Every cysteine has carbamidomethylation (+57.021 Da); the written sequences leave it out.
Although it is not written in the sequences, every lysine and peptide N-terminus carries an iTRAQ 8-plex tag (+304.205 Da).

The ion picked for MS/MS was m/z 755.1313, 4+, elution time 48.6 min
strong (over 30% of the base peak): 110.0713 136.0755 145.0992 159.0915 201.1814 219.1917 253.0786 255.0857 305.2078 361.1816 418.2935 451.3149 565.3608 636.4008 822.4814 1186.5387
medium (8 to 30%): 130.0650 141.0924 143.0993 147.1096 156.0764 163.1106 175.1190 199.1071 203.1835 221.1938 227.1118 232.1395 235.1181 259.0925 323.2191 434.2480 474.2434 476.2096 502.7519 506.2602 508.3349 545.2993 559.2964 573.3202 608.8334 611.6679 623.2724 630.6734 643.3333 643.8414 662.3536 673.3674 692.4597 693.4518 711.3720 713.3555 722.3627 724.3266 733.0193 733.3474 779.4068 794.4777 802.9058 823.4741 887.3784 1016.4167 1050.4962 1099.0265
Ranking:
- IFAWPHKDNNGIEYTFDEGR, very likely
Chemical formula: C124[13C]14H201N35[15N]2O39 | Intensity explained: 41% | Bonds covered: 14 of 19 | Stretches of unproven order: P5-N9, G11-I12
Matched peaks: 159.0915 = Imm-W, 418.2935 = b1, 636.4008 = b3, 1186.5387 = y10, 110.0713 = Imm-H, 361.1816 = y3, 136.0755 = Imm-Y, 565.3608 = b2, 822.4814 = b4, 724.3266 = y6, 887.3784 = y7, 232.1395 = y2, 175.1190 = y1, 623.2724 = y5, 1016.4167 = y8, 235.1181 = internal-PH, 476.2096 = y4, 573.3202 = b9³⁺

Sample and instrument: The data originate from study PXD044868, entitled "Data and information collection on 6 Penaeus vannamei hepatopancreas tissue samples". Species of origin: Penaeus vannamei. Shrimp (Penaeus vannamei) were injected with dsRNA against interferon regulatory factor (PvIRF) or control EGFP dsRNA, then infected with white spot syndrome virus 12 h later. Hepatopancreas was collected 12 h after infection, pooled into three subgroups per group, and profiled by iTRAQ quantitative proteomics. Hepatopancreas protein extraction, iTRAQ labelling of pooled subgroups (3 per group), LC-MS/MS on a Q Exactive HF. Conditions of this sample: material: hepatopancreas; treatment: white spot syndrome virus infection; time: 12 h post infection. The enzyme used for digestion was trypsin. Acquisition instrument: Q Exactive HF.